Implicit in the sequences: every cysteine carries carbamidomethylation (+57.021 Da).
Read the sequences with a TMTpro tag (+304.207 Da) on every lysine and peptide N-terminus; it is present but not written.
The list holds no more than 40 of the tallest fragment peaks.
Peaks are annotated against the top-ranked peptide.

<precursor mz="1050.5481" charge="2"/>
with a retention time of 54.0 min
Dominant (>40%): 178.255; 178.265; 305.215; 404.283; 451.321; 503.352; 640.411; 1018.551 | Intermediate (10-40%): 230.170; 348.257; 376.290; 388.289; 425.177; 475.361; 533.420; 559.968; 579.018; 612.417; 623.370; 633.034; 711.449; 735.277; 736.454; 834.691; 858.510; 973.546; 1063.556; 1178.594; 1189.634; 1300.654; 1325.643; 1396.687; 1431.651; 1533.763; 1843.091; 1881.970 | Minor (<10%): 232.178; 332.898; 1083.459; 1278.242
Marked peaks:
451.321 y1
623.370 y3
736.454 y4
404.283 b1
503.352 b2
640.411 b3
711.449 b4
858.510 b5
973.546 b6
1063.556 y7-CH4SO
1178.594 y8-CH4SO
1396.687 y10-CH4SO
1533.763 y11-CH4SO
1300.654 b9-CH4SO
376.290 a1
475.361 a2
612.417 a3
1018.551 precursor-CH4SO^2+
305.215 cleaved tag
Top hit: VVHAFDM(ox)EDLGDK
ID confidence: confident, 99%
Formula: C80[13C]14H148N18[15N]4O29S
Precursor mass error: -1.8 ppm
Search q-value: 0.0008
From protein: CDGSH iron-sulfur domain-containing protein 1 (Cisd1, Q91WS0)
Residues: 56-68
Protein's organism: Mus musculus
Neutral mass: 2099.082 Da
Stretches of unproven order: M7-D9, G11-D12

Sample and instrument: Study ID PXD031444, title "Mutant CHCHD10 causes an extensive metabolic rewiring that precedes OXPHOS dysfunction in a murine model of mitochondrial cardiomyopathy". Organism of origin: Mus musculus. Sample details: material: heart. The digest was prepared with trypsin. MS instrument: Orbitrap Fusion Lumos | fragmentation: HCD.